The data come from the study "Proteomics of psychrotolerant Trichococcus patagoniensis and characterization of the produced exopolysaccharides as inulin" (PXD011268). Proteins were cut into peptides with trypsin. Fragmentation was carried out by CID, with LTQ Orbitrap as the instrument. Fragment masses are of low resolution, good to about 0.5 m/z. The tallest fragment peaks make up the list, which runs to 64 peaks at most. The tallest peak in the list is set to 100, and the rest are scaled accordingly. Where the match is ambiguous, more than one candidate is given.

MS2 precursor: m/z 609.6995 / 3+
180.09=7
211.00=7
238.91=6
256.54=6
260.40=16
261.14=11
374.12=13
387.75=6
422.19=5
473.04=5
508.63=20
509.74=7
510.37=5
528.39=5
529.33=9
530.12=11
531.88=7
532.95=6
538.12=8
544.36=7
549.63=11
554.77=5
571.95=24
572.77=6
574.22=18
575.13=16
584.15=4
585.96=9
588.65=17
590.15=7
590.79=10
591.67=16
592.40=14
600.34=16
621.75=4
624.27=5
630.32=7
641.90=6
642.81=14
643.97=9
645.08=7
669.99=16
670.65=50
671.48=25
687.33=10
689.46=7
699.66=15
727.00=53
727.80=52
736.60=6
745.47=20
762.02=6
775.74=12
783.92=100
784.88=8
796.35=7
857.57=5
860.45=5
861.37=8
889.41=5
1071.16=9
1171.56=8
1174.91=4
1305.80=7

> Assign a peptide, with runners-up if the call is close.
LM[Oxidation]ILGIPNVGKSTLINK
Est. probability: 0.99
Competing matches: none close

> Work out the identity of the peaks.
783.92 is y15(2+) or b15(2+), 727.00 is y14(2+) or b14(2+), 670.65 is y13(2+) or b13(2+), 642.81 is y12(2+), 374.12 is b3 or y3, 261.14 is y2 or b2, 585.96 is y11(2+), 544.36 is b5, 528.39 is y10-H2O(2+), 857.57 is y16(2+), 860.45 is y8

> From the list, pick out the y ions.
y8, y11, y12 and y16.